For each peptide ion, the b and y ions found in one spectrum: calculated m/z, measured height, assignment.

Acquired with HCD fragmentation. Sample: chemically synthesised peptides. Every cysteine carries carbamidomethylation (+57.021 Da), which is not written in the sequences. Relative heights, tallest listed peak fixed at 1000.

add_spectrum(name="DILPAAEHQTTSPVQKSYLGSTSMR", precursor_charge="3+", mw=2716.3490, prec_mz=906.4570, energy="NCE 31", mz_values=[1188.584,229.118,1001.472,638.293,751.377,914.440,1129.567,1004.499,1453.747,1257.626,175.119,1140.058,342.202,1104.539,727.377,1540.779,1742.874,1069.021,1069.050,935.970,565.287,871.941,1245.126,581.271,1264.617,1641.827,629.316,494.239,975.489,847.431,821.417,393.191,1356.694,1460.738,770.893,1076.537,1870.933,1112.566,1588.797,710.372,1177.585,306.159,439.255,902.465], intensity_values=[1000,975,819,494,361,345,325,248,178,172,132,129,126,109,108,107,92,86,86,72,71,71,70,68,67,62,58,55,55,48,44,44,43,40,39,33,31,30,27,26,25,22,18,18], label=["y22++","b2","y9","y6","y7","y8","y10","y18++","y13","y11","y1","y21++","b3","y20++","y13++","y14","y16","y19++","b20++","y17++","y10++","y16++","y23++","y5","b12","y15","y11++","y4","b9","b8","y15++","y3","y12","b14","y14++","b10","y17","b21++","b15","b7","b11","y2","b4","b17++"])

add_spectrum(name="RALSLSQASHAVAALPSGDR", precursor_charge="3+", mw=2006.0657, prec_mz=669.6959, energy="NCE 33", mz_values=[561.804,786.410,885.479,526.286,914.505,956.516,531.252,646.857,715.373,611.339,682.376,175.119,827.473,644.336,547.291,756.436,541.346,414.240,628.378,1093.575,457.756,1180.607,590.807,738.918,378.722,428.262,1051.564,314.692], intensity_values=[1000,823,796,777,645,632,596,493,471,412,278,210,195,188,133,122,85,75,54,51,50,44,39,38,23,19,14,11], label=["b11++","y8","y9","b10++","b9","y10","y5","b13++","y7","b12++","b14++","y1","b8","y6","y11++","b7","b5","b8++","b6","y11","b9++","y12","y12++","b15++","b7++","b4","b10","b6++"])

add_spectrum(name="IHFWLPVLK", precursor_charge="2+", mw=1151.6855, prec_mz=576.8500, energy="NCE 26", mz_values=[902.550,251.150,520.308,755.481,456.318,398.219,697.382,893.503,260.197,569.402,147.113,584.298,397.721,1006.587,1039.609,794.435], intensity_values=[1000,754,708,256,239,235,109,80,78,67,64,53,31,31,13,9], label=["y7","b2","y8++","y6","y4","b3","b5","b7","y2","y5","y1","b4","b6++","b8","y8","b6"])

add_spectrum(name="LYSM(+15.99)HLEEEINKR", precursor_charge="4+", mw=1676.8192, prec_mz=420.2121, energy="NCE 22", mz_values=[467.898,522.252,584.309,277.155,515.780,417.257,438.887,459.238,701.343,265.674,330.195,389.875,394.717,657.827,530.341,175.119,510.229,324.644,303.214,209.132,659.383,788.426,574.750,344.189,648.281,381.186,917.469,364.187,445.707,1030.553,1148.493,1019.450], intensity_values=[1000,867,81,53,40,34,31,28,27,26,26,23,21,17,12,8,6,6,6,5,5,5,5,4,4,2,2,1,1,1,1,1], label=["y11+++","y12+++","y9++","b2","y8++","y3","y10+++","y7++","y11++","y4++","y5++","y9+++","y6++","y10++","y4","y1","b8++","b5++","y2","y3++","y5","y6","b9++","y8+++","b5","b6++","y7","b3","b7++","y8","b9","b8"])

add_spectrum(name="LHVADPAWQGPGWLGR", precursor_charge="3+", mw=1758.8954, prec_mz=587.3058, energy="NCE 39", mz_values=[175.119,251.150,742.399,536.283,685.378,704.373,350.219,588.325,870.458,345.224,232.140,343.193,531.304,421.256,266.156,173.116], intensity_values=[1000,771,748,606,572,435,379,343,264,197,154,152,112,93,74,62], label=["y1","b2","y7","b5","y6","b7","b3","y5","y8","y3","y2","y6++","y4","b4","y4++","y3++"])

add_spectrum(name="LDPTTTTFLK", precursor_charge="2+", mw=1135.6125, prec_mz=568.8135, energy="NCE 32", mz_values=[454.758,811.456,710.408,908.509,229.118,609.361,147.113,508.313,260.197,407.265,1023.536,512.271,406.232,877.430,427.219,326.171], intensity_values=[1000,379,371,361,169,98,89,55,47,46,40,14,5,4,3,2], label=["y8++","y7","y6","y8","b2","y5","y1","y4","y2","y3","y9","y9++","y7++","b8","b4","b3"])

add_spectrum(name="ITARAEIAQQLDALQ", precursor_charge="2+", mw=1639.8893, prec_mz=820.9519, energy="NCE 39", mz_values=[147.076,1310.706,642.357,826.478,954.537,755.441,260.160,1082.595,442.277,1381.743,477.772,541.801,215.139,413.743,1195.679,378.224,513.314,598.343,1494.828], intensity_values=[1000,843,771,764,688,636,332,321,140,139,104,95,78,75,57,56,55,29,20], label=["y1","b12","b6","b8","b9","b7","y2","b10","b4","b13","b9++","b10++","b2","b8++","b11","b7++","b5","b11++","b14"])

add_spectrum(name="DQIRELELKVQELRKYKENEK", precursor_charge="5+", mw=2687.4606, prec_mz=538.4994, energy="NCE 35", mz_values=[147.113,244.093,403.231,782.428,521.954,612.851,564.653,732.894,602.348,584.332,604.343,642.321,668.865,532.298,846.476,390.198,276.155,645.362,884.447,513.278,519.241,446.245,357.177,647.336,321.664,488.932,405.703], intensity_values=[1000,470,365,345,323,310,309,250,229,212,209,188,184,151,122,117,115,100,99,84,70,62,52,44,44,28,20], label=["y1","b2","y9+++","y12++","y12+++","b10++","y13+++","y11++","y14+++","b14+++","y9++","b5","y10++","b13+++","y13++","y3","y2","y15+++","b7","b4","y4","y10+++","b3","y5","b5++","y11+++","y6++"])

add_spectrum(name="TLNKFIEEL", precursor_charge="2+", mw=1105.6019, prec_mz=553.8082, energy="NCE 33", mz_values=[132.102,215.139,604.345,892.477,717.429,846.472,457.277,329.182,778.435,975.515,261.145,650.340,1005.562,359.218,423.740,488.261], intensity_values=[1000,625,547,511,298,286,261,123,118,115,73,47,27,25,21,18], label=["y1","b2","b5","y7","b6","b7","b4","b3","y6","b8","y2","y5","y8","b6++","b7++","b8++"])